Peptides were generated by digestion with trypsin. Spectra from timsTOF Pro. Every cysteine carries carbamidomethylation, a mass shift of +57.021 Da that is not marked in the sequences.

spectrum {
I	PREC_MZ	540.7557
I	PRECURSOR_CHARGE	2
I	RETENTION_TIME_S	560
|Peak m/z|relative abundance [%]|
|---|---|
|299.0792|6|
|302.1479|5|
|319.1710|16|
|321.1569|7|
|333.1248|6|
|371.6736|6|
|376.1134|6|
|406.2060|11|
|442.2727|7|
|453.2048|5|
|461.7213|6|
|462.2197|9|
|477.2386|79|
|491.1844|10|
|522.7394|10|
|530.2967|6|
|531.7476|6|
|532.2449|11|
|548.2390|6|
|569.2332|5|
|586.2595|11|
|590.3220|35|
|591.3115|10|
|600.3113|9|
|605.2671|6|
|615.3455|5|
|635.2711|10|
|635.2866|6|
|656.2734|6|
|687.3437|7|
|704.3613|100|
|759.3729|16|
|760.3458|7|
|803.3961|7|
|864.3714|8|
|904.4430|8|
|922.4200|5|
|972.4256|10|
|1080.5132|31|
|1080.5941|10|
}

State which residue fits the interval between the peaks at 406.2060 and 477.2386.
Observed 71.0326, residue mass 71.0371, matched to alanine (A).

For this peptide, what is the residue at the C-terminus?
R (arginine).

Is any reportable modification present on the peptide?
Yes, it is modified: dioxidation on W3.

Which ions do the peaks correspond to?
302.1479 y3-NH3 | 319.1710 y3 | 406.2060 y4 | 453.2048 y8-NH3++ | 461.7213 y8++ | 477.2386 y5 | 491.1844 b4 | 531.7476 parent-H2O++ | 532.2449 parent-NH3++ | 586.2595 b5-H2O | 590.3220 y6 | 687.3437 y7-NH3 | 704.3613 y7 | 922.4200 y8

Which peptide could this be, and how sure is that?
GTW(+31.99)NIASGSR
Certainty: 90%
Lower-ranked matches: none in contention

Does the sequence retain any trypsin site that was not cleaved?
Zero.

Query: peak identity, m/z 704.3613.
That peak, m/z 704.3613, is y7: the last 7 residues (NIASGSR), charge 1+.

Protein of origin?
Outer membrane autotransporter barrel domain protein (Amuc_1039, B2UQY0), residues 891 to 900 (shared; other genes: 1).